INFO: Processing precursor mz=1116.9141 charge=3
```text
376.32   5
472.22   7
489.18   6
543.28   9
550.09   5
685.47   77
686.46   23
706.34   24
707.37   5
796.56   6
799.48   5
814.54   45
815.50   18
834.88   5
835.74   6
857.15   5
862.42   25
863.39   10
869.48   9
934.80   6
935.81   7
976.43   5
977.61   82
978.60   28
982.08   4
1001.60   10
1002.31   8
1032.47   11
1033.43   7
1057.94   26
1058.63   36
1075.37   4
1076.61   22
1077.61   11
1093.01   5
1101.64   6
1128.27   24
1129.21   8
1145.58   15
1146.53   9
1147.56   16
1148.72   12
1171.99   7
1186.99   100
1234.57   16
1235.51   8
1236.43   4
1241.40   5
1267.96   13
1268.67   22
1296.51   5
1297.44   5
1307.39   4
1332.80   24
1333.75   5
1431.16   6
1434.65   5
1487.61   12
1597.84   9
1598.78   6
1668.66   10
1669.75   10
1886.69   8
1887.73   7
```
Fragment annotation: 376.32 y1 +K(+229.16); 685.47 y4 +PVL; 814.54 y5 +E; 977.61 y6 +Y; 1076.61 y7 +V; 1147.56 y8 +A; 1234.57 y9 +S; 472.22 b3 +(+229.16)-GNA; 543.28 b4 +A; 706.34 b5 +Y; 862.42 b7 +GV; 1032.47 b9 +GL; 1145.58 b10 +L; 1434.65 b12 +C(+57.02)E; 1597.84 b13 +Y; 799.48 b13 2+; 1668.66 b14 +A; 834.88 b14 2+; 1886.69 b16 +SM; 1001.60 b17 2+ +D; 1057.94 b18 2+ +I; 1101.64 b19 2+ +S; 1186.99 b21 2+ +AV; 1267.96 b22 2+ +Y; 1332.80 b23 2+ +E; 1487.61 b26 2+ +PVL; 796.56 y5-H2O; 869.48 b15-H2O 2+; 1128.27 b20-H2O 2+; 686.46 y4 iso1; 707.37 b5 iso1; 815.50 y5 iso1; 863.39 b7 iso1; 978.60 y6 iso1; 1033.43 b9 iso1; 1077.61 y7 iso1; 1146.53 b10 iso1; 1148.72 y8 iso1; 1235.51 y9 iso1; 1598.78 b13 iso1; 1669.75 b14 iso1; 1887.73 b16 iso1
Suggested sequence: (+229.16)-GNAAYGVGLLC(+57.02)EYASMDISAVYEPVLK(+229.16)
Confidence in the match: very strong
Modified residues: a TMT 6/10/11-plex tag on the N-terminus, carbamidomethylation on C11 and a TMT 6/10/11-plex tag on K27; Species: Saccharomyces cerevisiae; Observed mass: 3347.720 Da; Order not shown by the fragments: G1-A3, G6-V7, G8-L9, C11-E12, S15-M16, P24-L26

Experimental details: The analysed material came from Saccharomyces cerevisiae. Conditions of this sample: run type: fraction series; method: TMT 2-plex, multinotch SPS-MS3, Orbitrap Fusion; fraction: super-fraction 9. The fragment scans are low resolution (about ±0.5 m/z).